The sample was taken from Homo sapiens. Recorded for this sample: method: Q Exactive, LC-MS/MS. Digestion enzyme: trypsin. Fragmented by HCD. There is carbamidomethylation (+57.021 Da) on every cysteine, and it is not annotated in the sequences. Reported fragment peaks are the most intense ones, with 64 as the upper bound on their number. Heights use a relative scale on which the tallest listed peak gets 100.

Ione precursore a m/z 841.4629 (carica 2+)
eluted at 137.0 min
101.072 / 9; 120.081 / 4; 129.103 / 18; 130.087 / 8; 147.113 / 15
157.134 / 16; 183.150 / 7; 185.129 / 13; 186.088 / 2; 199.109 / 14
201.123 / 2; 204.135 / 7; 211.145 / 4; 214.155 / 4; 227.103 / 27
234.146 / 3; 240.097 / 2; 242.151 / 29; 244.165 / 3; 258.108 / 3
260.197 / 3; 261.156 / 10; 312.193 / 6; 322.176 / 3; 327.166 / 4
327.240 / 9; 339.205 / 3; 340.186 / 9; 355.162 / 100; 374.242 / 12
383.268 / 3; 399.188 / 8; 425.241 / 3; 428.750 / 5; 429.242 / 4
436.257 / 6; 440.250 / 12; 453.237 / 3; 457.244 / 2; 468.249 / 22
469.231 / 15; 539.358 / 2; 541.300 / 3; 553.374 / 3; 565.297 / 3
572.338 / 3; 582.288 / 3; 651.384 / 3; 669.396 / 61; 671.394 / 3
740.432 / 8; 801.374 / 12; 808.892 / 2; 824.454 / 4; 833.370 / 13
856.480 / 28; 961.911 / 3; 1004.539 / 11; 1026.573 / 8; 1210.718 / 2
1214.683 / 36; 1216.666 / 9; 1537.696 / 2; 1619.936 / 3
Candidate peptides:
1. PEQLPIYTAPPLQSK (confidence 0.99)
Modifications: none
Calculated mass: 1680.9087 Da
Precursor mass error: +1.5 ppm
Explained intensity: 63%
Backbone bonds with an ion: 10 of 14
Protein: MICOS complex subunit MIC27 (APOOL, Q6UXV4)
Precursor neutral mass: 1680.911 Da
Residues the ladder does not order: P1-E2, Y7-T8, P11-Q13
What each peak is: 147.11 (y1), 234.15 (y2), 572.34 (y5), 669.40 (y6), 740.43 (y7), 1004.54 (y9), 1214.68 (y11), 227.10 (b2), 355.16 (b3), 468.25 (b4), 565.30 (b5), 129.10 (y1-H2O), 130.09 (y1-NH3), 651.38 (y6-H2O), 824.45 (y8-NH3), 199.11 (a2), 327.17 (a3), 440.25 (a4), 183.15 (int(LP-CO)), 211.15 (int(LP)), 214.16 (int(QL-CO)), 240.10 (int(EQ-H2O)), 242.15 (int(QL)), 258.11 (int(EQ)), 339.21 (int(QLP)), 436.26 (int(PPLQ)), 101.07 (imm Q)